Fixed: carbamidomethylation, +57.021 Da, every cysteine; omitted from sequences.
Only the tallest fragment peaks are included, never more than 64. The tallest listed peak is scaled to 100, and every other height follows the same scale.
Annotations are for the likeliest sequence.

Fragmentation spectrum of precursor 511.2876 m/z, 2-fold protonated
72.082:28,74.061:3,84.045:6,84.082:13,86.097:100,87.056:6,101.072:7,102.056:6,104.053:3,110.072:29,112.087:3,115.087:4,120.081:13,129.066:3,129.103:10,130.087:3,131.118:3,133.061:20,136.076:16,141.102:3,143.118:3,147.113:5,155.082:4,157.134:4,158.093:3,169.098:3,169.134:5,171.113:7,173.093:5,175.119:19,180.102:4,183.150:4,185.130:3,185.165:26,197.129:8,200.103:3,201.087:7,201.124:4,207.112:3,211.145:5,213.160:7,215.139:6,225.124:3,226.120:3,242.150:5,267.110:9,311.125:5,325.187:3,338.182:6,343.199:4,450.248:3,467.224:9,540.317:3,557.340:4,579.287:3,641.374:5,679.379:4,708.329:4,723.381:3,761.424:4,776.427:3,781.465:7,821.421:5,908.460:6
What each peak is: 133.061: y1 +N, 343.199: y3 +PI, 213.160: b2 +LV, 679.379: b6, 776.427: b7 +P, 325.187: y3-H2O, 185.165: a2, 183.150: int(PI-CO), 201.124: int(VT), 211.145: int(PI), 267.110: int(HE), 338.182: int(TVH), 467.224: int(TVHE), 72.082: immonium V, 74.061: immonium T, 84.045: immonium E-H2O, 86.097: immonium L/I, 87.056: immonium N, 102.056: immonium E, 110.072: immonium H
Proposed peptide: LVTVHEPIN
Conf.: high
Modified residues: none
Elemental formula: C46H76N12O14
Calculated mass: 1020.5604 Da
Mass error: +0.2 ppm
Matched intensity: 54%
Cleavages seen: 4 of 8
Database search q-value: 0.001
Protein's organism: Streptomyces rimosus

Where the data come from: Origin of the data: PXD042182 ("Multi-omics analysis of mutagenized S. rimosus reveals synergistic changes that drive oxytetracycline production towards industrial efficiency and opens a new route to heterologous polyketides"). Species sampled: Streptomyces rimosus subsp. rimosus. The sample: material: cells. Protease used: trypsin. Instrument used: Q Exactive HF. Fragment peaks have been charge-reduced to 1+ wherever their charge could be determined.